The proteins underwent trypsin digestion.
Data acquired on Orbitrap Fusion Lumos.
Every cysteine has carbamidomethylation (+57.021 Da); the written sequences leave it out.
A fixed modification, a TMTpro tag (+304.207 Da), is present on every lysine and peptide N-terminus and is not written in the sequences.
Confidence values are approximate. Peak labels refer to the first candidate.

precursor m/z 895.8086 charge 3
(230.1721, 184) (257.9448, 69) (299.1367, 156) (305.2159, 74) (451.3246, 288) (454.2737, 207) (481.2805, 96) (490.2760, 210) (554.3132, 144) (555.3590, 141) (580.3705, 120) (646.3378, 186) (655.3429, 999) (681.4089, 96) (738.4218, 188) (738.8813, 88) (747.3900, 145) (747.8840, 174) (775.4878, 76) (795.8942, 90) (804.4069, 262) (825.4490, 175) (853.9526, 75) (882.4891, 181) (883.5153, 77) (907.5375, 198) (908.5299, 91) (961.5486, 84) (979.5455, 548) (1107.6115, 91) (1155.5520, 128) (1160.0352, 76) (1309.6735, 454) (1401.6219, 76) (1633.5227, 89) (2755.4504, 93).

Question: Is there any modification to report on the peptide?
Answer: None.

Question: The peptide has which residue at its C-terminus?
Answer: Lysine, K.

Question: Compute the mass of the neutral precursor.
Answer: 2684.404 Da, i.e. (m/z − 1.00728) × 3.

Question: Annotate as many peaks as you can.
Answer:
| m/z | ion |
|---|---|
| 299.14 | int. PSN |
| 305.22 | cleaved tag |
| 451.32 | y1 |
| 454.27 | b5²⁺ |
| 481.28 | b6-NH3²⁺ |
| 490.28 | y7²⁺ |
| 554.31 | b7²⁺ |
| 580.37 | y2 |
| 646.34 | b9-H2O²⁺ |
| 655.34 | b9²⁺ |
| 681.41 | y3 |
| 738.42 | y4 |
| 738.88 | b11-NH3²⁺ |
| 747.39 | b11²⁺ |
| 775.49 | b4-NH3 |
| 795.89 | b12-NH3²⁺ |
| 804.41 | b12²⁺ |
| 825.45 | y5 |
| 853.95 | b13²⁺ |
| 882.49 | y6 |
| 907.54 | b5 |
| 961.55 | b6-NH3 |
| 979.55 | y7 |
| 1107.61 | b7 |
| 1309.67 | b9 |

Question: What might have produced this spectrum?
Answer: RIAFDAESDPSNVPGSGTEK - 0.99

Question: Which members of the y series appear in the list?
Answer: y1, y2, y3, y4, y5, y6 and y7.

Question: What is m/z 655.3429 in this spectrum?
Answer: At m/z 655.3429 the ion is b9²⁺, which denotes the first 9 residues (RIAFDAESD), charge 2+.